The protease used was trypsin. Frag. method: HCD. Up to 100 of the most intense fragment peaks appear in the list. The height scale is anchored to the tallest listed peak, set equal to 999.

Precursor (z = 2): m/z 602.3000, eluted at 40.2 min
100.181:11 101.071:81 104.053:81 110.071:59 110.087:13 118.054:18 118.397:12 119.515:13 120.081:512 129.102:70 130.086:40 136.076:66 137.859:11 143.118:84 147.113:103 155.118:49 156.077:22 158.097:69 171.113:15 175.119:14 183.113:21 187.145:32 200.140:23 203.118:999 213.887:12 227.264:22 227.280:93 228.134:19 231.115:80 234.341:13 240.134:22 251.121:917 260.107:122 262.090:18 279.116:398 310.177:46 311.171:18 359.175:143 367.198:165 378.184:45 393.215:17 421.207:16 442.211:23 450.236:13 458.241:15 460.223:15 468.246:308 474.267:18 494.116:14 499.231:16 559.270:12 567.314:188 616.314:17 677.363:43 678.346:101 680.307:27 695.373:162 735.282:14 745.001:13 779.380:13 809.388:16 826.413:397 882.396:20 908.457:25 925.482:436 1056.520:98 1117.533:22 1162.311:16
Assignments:
101.07  immonium Q
104.05  immonium M
120.08  immonium F
129.10  y1-H2O
130.09  y1-NH3
136.08  immonium Y
147.11  y1
200.14  int. QV-CO
228.13  int. QV
231.12  int. MV
251.12  a2
260.11  int. MQ
279.12  b2
310.18  y2
359.18  int. VMQ
367.20  y3
378.18  b3
421.21  int. VTGY
450.24  y4-H2O
458.24  int. VMQV
460.22  int. MQVT
468.25  y4
567.31  y5
677.36  y6-H2O
678.35  y6-NH3
695.37  y6
809.39  y7-NH3
826.41  y7
908.46  y8-NH3
925.48  y8
1056.52  y9
Sequence: FMVMQVTGYK
Confidence in the match: 99%
Could also be: none
Monoisotopic mass: 1202.5828 Da
Matched intensity: 72%
Bond coverage: 9 of 9
Stretches of unproven order: none